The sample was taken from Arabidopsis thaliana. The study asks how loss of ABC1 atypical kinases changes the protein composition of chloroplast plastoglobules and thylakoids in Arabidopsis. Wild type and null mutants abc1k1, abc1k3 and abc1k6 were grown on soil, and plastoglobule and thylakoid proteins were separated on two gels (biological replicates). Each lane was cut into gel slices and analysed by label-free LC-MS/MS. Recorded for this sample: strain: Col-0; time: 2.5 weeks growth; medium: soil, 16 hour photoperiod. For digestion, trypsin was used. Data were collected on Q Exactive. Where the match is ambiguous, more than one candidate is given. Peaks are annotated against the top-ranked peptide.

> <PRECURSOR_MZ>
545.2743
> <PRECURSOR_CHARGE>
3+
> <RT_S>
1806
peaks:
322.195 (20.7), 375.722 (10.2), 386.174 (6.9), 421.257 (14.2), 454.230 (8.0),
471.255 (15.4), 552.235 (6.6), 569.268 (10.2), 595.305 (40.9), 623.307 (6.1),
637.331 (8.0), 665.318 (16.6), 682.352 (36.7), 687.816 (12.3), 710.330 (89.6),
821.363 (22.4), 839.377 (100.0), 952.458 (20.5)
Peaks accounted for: y3 (421.257), y4 (595.305), y5 (710.330), y6 (839.377), y7 (952.458), b4 (471.255), b6 (682.352), y6-H2O (821.363), y11-H2O++ (687.816), b4-NH3 (454.230)
Suggested sequence: IKDNPNIEDC[+71.0371]VFR
Posterior probability: 0.90
Elemental formula: C70H112N20O23S; Monoisotopic mass: 1632.7930 Da; Explained intensity: 81%; Bonds covered: 6 of 12